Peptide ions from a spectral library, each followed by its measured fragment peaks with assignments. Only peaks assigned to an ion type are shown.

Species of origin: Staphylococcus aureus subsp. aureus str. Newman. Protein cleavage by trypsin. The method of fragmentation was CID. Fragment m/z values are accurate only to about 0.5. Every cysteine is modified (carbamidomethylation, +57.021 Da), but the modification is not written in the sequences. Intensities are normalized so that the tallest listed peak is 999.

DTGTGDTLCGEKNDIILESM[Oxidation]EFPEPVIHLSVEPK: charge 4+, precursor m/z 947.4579
1) 673.1, 670 [y12++]
2) 746.7, 466 [y13++]
3) 902.7, 257 [b17++]
4) 928.3, 999 [y16++]
5) 992.8, 588 [y17++]
6) 1049.3, 841 [y18++]
7) 1105.9, 600 [y19++]
8) 1118.8, 101 [y10]
9) 1139.2, 348 [b31+++]
10) 1222.4, 281 [b22++]
11) 1344.9, 145 [y12]
12) 1345.9, 128 [y12 M+1]
Confidence: 0.99

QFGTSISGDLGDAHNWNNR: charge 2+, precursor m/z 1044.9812
1) 403.2, 67 [y3]
2) 417.2, 113 [b4-NH3]
3) 589.3, 131 [y4]
4) 598.8, 118 [y10++]
5) 616.4, 64 [b6-H2O]
6) 617.4, 73 [b6-NH3]
7) 686.4, 66 [y5-NH3]
8) 703.3, 475 [y5]
9) 785.0, 90 [y14++]
10) 828.5, 208 [y15++]
11) 840.4, 418 [y6]
12) 841.5, 88 [y6 M+1]
13) 875.5, 240 [b9-H2O]
14) 907.5, 261 [y17++]
15) 911.5, 848 [y7]
16) 912.6, 71 [y7 M+1]
17) 1036.2, 586 [p-H2O++]
18) 1083.5, 456 [y9]
19) 1160.6, 164 [b12-H2O]
20) 1196.6, 999 [y10]
21) 1197.7, 127 [y10 M+1]
22) 1368.7, 209 [y12]
23) 1369.7, 347 [b14-NH3]
24) 1455.8, 568 [y13]
25) 1456.8, 68 [y13 M+1]
26) 1483.8, 184 [b15-NH3]
27) 1484.8, 68 [b15-NH3 M+1]
28) 1568.8, 96 [y14]
29) 1655.9, 85 [y15]
30) 1669.9, 128 [b16-NH3]
31) 1783.9, 90 [b17-NH3]
Confidence: 0.99

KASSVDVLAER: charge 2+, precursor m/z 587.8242
1) 175.2, 34 [y1]
2) 200.1, 37 [b2]
3) 287.2, 37 [b3]
4) 356.2, 32 [b4-H2O]
5) 375.3, 65 [y3]
6) 455.3, 30 [b5-H2O]
7) 470.3, 30 [y4-H2O]
8) 488.3, 98 [y4]
9) 489.4, 30 [y4 M+1]
10) 523.8, 39 [y10++]
11) 578.9, 999 [p-H2O++]
12) 687.3, 37 [b7]
13) 702.4, 314 [y6]
14) 703.4, 80 [y6 M+1]
15) 800.6, 59 [b8]
16) 801.5, 155 [y7]
17) 802.4, 47 [y7 M+1]
18) 888.4, 122 [y8]
19) 889.5, 40 [y8 M+1]
20) 957.6, 49 [y9-H2O]
21) 975.5, 478 [y9]
22) 976.5, 163 [y9 M+1]
23) 1000.6, 63 [b10]
24) 1028.6, 32 [y10-H2O]
25) 1046.5, 477 [y10]
26) 1047.5, 180 [y10 M+1]
Confidence: 0.99

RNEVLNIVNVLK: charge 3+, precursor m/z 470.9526
1) 306.7, 87 [b5++]
2) 343.2, 93 [y6++]
3) 363.8, 193 [b6++]
4) 400.3, 364 [y7++ or b3]
5) 420.3, 641 [b7++]
6) 457.0, 132 [y8++]
7) 465.0, 101 [p-H2O+++]
8) 499.3, 417 [b4]
9) 500.3, 96 [b4 M+1]
10) 572.4, 999 [y5]
11) 573.4, 231 [y5 M+1]
12) 576.5, 186 [b10++]
13) 612.4, 239 [b5]
14) 613.4, 86 [b5 M+1]
15) 633.0, 207 [b11++]
16) 685.4, 229 [y6]
17) 686.5, 78 [y6 M+1]
18) 726.4, 386 [b6]
19) 727.4, 115 [b6 M+1]
20) 799.6, 273 [y7]
21) 800.5, 77 [y7 M+1]
Confidence: 0.99

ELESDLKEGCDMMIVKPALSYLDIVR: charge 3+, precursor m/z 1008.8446
1) 387.3, 43 [y3]
2) 556.3, 41 [b5-H2O]
3) 638.1, 84 [y11++]
4) 687.4, 193 [b6]
5) 688.4, 37 [b6 M+1]
6) 704.3, 59 [b12++]
7) 826.6, 36 [b14++]
8) 850.5, 108 [y22-H2O+++ or y22-NH3+++]
9) 865.6, 90 [y7]
10) 875.4, 115 [y15++]
11) 885.3, 93 [y23+++]
12) 978.6, 95 [y8]
13) 1041.2, 103 [y18++]
14) 1105.9, 163 [y19++]
15) 1146.7, 999 [y10]
16) 1147.7, 496 [y10 M+1]
17) 1170.0, 109 [y20++]
18) 1226.4, 122 [y21++]
19) 1258.6, 34 [b11-H2O]
20) 1274.8, 145 [y11]
21) 1275.9, 120 [y11 M+1]
22) 1283.8, 42 [y22++]
23) 1319.9, 58 [b23++]
24) 1327.5, 80 [y23++]
25) 1374.0, 61 [y12]
26) 1375.0, 63 [y12 M+1]
27) 1379.7, 37 [a12]
28) 1392.0, 37 [y24++]
29) 1538.8, 37 [b13]
30) 1651.7, 47 [b14]
31) 1750.8, 77 [b15]
Confidence: 0.99